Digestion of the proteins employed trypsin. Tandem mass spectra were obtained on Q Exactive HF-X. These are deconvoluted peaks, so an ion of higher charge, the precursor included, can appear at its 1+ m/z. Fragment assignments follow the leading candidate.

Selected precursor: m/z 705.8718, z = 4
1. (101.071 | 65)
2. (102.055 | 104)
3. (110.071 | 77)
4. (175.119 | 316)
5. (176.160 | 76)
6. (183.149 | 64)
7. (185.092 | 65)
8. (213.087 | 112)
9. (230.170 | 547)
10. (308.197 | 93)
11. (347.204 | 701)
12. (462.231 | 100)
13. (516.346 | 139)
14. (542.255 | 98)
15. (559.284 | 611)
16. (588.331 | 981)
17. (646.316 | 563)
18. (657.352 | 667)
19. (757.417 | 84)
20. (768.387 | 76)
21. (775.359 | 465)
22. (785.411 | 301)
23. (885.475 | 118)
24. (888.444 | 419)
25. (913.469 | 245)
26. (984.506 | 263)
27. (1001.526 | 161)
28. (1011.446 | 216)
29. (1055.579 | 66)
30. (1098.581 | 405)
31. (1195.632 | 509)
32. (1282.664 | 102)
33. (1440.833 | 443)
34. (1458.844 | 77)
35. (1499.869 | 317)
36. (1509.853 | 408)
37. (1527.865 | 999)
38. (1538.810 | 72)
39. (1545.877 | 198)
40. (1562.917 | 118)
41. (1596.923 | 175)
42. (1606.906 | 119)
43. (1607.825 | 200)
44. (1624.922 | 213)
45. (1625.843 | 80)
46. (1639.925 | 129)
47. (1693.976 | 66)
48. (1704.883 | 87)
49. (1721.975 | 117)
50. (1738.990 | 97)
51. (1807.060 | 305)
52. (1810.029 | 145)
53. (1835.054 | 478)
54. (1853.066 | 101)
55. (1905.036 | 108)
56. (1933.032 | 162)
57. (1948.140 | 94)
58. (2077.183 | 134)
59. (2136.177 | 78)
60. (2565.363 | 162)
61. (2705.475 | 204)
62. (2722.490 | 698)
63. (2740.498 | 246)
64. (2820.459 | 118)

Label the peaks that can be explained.
175.119 -> y1; 347.204 -> y3; 462.231 -> y4; 559.284 -> y5; 646.316 -> y6; 775.359 -> y7; 888.444 -> y8; 1001.526 -> y9; 1098.581 -> y10; 1195.632 -> y11; 1282.664 -> y12; 1639.925 -> y13; 1738.990 -> y14; 1810.029 -> y15; 588.331 -> b3; 1011.446 -> b6; 1538.810 -> b9; 1625.843 -> b10; 1933.032 -> b13; 542.255 -> y5-NH3; 657.352 -> b4-H3PO4; 785.411 -> b5-H3PO4; 913.469 -> b6-H3PO4; 984.506 -> b7-H3PO4; 1440.833 -> b9-H3PO4; 1527.865 -> b10-H3PO4; 1607.825 -> b10-H2O; 1624.922 -> b11-H3PO4; 1704.883 -> b11-H2O; 1721.975 -> b12-H3PO4; 1835.054 -> b13-H3PO4; 1948.140 -> b14-H3PO4; 2077.183 -> b15-H3PO4; 1905.036 -> a13; 2820.459 -> prec; 185.092 -> int. SP; 213.087 -> int. PD; 308.197 -> int. PPL; 101.071 -> imm Q; 102.055 -> imm E; 230.170 -> intact tag

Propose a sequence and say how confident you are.
1. [+229.1629]-RSDS[+79.9663]QQAVK[+229.1629]SPPLLESPDATR: 98%

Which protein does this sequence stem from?
Sorting nexin-17 (SNX17, Q15036), residues 406 to 426.

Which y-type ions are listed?
y1, y3, y4, y5, y6, y7, y8, y9, y10, y11, y12, y13, y14 and y15.

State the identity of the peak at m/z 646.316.
Ion: y6. m/z: 646.316. Corresponds to the last 6 residues (SPDATR), charge 1+.

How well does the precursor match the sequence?
The calculated m/z comes out at 705.8719, for an error of -0.1 ppm.